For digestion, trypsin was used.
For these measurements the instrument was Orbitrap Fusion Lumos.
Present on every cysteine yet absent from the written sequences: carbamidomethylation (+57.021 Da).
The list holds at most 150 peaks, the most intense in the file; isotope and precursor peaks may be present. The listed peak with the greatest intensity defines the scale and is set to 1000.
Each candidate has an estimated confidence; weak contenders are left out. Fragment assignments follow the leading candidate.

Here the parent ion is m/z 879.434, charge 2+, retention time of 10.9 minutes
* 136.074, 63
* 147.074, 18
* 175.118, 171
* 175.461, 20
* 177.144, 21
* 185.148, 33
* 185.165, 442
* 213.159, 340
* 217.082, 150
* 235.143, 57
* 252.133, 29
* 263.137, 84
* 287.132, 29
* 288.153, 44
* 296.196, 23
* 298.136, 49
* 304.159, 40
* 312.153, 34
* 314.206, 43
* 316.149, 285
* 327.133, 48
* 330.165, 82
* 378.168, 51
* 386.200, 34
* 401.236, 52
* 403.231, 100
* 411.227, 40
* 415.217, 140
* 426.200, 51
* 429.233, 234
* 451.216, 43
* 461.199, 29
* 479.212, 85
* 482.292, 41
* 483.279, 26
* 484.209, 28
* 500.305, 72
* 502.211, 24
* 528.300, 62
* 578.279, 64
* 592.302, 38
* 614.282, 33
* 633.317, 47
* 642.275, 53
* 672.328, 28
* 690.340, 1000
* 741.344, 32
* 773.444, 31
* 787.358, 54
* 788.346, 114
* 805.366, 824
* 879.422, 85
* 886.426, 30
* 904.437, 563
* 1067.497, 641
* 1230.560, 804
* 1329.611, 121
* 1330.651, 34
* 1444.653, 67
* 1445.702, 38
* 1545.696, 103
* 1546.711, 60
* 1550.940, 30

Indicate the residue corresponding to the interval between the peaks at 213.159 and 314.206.
A gap of 101.047 fits threonine (T), residue mass 101.048.

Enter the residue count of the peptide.
Its length is 15 residues.

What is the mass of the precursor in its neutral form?
The expression (m/z − 1.00728) × 2 evaluates to 1756.853 Da.

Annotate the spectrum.
175.118 y1; 304.159 y2; 403.231 y3; 633.317 y5; 690.340 y6; 805.366 y7; 904.437 y8; 1067.497 y9; 1230.560 y10; 1444.653 y12; 1545.696 y13; 213.159 b2; 314.206 b3; 429.233 b4; 528.300 b5; 287.132 y2-NH3; 386.200 y3-NH3; 672.328 y6-H2O; 787.358 y7-H2O; 788.346 y7-NH3; 886.426 y8-H2O; 296.196 b3-H2O; 411.227 b4-H2O; 185.165 a2; 401.236 a4; 500.305 a5; 217.082 int(TD); 235.143 int(VY-CO); 263.137 int(VY); 298.136 int(TDV-H2O); 312.153 int(ITD-H2O); 316.149 int(TDV); 327.133 int(YY); 330.165 int(ITD); 378.168 int(DVY); 426.200 int(VYY); 479.212 int(TDVY); 136.074 Y immonium; 1546.711 y13 M+1

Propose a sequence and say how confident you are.
VITDVYYVDGTEVER
Probability correct: 99%

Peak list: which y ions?
y1, y2, y3, y5, y6, y7, y8, y9, y10, y12 and y13.

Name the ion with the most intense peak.
The signal at m/z 690.340 is annotated y6: the last 6 residues (GTEVER), charge 1+.